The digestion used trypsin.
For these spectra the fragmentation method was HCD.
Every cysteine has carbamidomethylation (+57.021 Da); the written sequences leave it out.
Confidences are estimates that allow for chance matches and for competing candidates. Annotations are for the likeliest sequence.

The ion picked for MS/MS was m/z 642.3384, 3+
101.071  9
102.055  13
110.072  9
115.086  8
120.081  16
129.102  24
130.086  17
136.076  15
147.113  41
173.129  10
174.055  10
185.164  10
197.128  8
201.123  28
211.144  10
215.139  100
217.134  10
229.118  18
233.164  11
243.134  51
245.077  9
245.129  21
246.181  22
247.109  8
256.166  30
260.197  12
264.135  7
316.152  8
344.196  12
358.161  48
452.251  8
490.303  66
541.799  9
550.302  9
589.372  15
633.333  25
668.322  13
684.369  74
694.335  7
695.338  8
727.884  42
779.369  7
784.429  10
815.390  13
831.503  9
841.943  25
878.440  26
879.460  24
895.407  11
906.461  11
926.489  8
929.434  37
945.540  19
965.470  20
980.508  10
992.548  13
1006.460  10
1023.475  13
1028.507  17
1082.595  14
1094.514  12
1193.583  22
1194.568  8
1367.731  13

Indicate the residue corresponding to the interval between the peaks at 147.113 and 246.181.
The distance between the peaks is 99.068, which fits the residue mass of valine (V), 99.068.

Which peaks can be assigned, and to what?
147.11 (y1), 246.18 (y2), 197.13 (y3²⁺), 490.30 (y4), 589.37 (y5), 831.50 (y7), 945.54 (y8), 1082.60 (y9), 541.80 (y9²⁺), 1367.73 (y12), 684.37 (y12²⁺), 727.88 (y13²⁺), 784.43 (y14²⁺), 841.94 (y15²⁺), 906.46 (y16²⁺), 243.13 (b2), 358.16 (b3), 1094.51 (b10), 129.10 (y1-H2O), 130.09 (y1-NH3), 215.14 (a2), 173.13 (int LS-CO), 201.12 (int LS), 217.13 (int PF-CO), 229.12 (int DL), 245.08 (int ED), 245.13 (int PF), 316.15 (int DLS), 344.20 (int VPF), 102.06 (imm E), 110.07 (imm H), 120.08 (imm F)

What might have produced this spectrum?
LEDLSPSTHNLEVPFVK (very strong, 99%)

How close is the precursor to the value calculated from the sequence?
Theoretical m/z = 642.3387, thus error = -0.4 ppm.